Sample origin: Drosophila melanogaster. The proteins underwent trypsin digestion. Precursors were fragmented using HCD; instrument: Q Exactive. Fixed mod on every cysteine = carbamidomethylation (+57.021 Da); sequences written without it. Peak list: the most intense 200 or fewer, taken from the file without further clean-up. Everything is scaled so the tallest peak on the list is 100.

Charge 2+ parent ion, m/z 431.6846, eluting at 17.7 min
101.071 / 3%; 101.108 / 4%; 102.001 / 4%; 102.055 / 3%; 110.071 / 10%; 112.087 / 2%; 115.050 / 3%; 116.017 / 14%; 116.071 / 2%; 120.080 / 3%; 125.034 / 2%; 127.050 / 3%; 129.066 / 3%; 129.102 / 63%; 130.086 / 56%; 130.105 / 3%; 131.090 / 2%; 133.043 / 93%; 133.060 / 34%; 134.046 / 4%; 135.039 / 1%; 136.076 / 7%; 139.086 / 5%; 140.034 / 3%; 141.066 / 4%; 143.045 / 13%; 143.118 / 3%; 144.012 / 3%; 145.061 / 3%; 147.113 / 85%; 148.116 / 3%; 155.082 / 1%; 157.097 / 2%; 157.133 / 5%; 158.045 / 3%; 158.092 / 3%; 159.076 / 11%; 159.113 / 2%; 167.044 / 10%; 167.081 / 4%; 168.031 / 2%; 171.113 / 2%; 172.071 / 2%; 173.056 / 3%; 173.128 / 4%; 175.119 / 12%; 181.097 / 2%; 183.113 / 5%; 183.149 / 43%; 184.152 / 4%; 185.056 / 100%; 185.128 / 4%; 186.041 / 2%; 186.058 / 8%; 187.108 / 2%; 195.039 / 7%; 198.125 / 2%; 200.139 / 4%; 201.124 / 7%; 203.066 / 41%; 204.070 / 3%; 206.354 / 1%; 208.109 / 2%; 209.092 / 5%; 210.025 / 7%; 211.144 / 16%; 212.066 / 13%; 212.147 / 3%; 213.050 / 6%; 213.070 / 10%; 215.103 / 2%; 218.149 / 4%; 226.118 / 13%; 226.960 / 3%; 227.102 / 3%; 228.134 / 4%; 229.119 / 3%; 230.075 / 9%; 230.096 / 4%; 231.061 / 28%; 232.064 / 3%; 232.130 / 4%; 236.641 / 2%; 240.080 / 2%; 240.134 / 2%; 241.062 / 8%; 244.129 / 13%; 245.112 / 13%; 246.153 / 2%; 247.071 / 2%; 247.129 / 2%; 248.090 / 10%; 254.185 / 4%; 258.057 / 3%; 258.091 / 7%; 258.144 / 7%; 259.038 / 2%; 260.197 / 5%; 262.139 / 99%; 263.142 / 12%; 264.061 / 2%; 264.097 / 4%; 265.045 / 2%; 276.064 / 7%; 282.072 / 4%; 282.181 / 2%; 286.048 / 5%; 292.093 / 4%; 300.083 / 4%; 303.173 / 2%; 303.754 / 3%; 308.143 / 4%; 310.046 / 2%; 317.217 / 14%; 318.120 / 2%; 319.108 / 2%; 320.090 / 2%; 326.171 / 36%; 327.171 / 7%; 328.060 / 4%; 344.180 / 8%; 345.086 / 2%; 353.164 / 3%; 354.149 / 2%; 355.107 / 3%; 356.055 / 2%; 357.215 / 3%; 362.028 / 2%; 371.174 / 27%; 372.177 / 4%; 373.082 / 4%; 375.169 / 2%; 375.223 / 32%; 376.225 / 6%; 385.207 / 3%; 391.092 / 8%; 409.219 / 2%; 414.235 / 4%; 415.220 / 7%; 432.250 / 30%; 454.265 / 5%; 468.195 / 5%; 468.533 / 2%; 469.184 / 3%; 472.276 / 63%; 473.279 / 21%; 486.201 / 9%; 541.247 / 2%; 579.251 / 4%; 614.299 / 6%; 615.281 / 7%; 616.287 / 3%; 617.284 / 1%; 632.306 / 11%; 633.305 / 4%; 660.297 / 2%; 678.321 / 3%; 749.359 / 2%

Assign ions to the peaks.
147.113  y(1) +K
262.139  y(2) +D
375.223  y(3) +L
472.276  y(4) +P
236.641  y(4)^2+
632.306  y(5) +C
231.061  b(2) +DD
391.092  b(3) +C
129.102  y(1)-18
130.086  y(1)-17
244.129  y(2)-18
245.112  y(2)-17
357.215  y(3)-18
454.265  y(4)-18
614.299  y(5)-18
615.281  y(5)-17
308.143  y(5)-17^2+
213.050  b(2)-18
373.082  b(3)-18
203.066  a(2)
326.171  int(PLD)
371.174  int(CPL)
486.201  int(DCPL)
101.108  immonium K
133.043  immonium C(cam)
130.105  y(1)-18 M+1
131.090  y(1)-17 M+1
134.046  immonium C(cam) M+1
148.116  y(1) M+1
204.070  a(2) M+1
232.064  b(2) M+1
263.142  y(2) M+1
327.171  int(PLD) M+1
372.177  int(CPL) M+1
376.225  y(3) M+1
473.279  y(4) M+1
616.287  y(5)-17 M+1
633.305  y(5) M+1

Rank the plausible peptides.
DDCPLDK
Certainty: 0.98

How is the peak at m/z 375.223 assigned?
Ion: y(3). m/z: 375.223. Corresponds to the last 3 residues (LDK), charge 1+.

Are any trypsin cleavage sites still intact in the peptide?
No, none.

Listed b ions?
b2 and b3.

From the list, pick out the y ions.
y1, y2, y3, y4 and y5.